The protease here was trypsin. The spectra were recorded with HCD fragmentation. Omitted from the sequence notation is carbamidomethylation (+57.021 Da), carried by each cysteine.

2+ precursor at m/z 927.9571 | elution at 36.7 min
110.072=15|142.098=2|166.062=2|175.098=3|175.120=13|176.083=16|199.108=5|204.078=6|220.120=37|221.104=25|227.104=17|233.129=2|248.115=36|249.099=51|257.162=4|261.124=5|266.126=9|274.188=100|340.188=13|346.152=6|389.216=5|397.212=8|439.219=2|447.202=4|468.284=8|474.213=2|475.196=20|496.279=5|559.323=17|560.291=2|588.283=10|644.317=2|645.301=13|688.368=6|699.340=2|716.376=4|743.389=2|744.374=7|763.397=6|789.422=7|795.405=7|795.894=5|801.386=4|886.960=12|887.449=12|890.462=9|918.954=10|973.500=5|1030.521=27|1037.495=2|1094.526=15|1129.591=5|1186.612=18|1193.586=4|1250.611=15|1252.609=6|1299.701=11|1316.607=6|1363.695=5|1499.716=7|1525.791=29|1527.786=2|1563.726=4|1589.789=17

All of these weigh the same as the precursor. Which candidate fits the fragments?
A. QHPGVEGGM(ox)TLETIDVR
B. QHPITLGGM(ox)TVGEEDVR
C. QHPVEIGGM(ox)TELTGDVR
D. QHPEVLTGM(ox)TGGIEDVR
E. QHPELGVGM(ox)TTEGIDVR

Answer: E
Ion matches (b and y): 6 for A, 6 for B, 10 for C, 8 for D and 14 for E.

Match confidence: 0.99
Matched peaks: [(175.120, "y1"), (274.188, "y2"), (389.216, "y3"), (559.323, "y5"), (688.368, "y6"), (890.462, "y8"), (1037.495, "y9"), (1094.526, "y10"), (1193.586, "y11"), (1250.611, "y12"), (1363.695, "y13"), (1589.789, "y15"), (795.405, "y15^2+"), (266.126, "b2"), (257.162, "y2-17"), (973.500, "y9-64"), (1030.521, "y10-64"), (1129.591, "y11-64"), (1186.612, "y12-64"), (1299.701, "y13-64"), (1525.791, "y15-64"), (763.397, "y15-64^2+"), (248.115, "b2-18"), (249.099, "b2-17"), (346.152, "b3-17"), (474.213, "b4-18"), (475.196, "b4-17"), (588.283, "b5-17"), (644.317, "b6-18"), (645.301, "b6-17"), (743.389, "b7-18"), (744.374, "b7-17"), (801.386, "b8-17"), (1563.726, "b15-18"), (918.954, "p-18^2+"), (199.108, "internal PE-28"), (227.104, "internal PE"), (340.188, "internal PEL"), (397.212, "internal PELG"), (496.279, "internal PELGV"), (110.072, "immonium H")]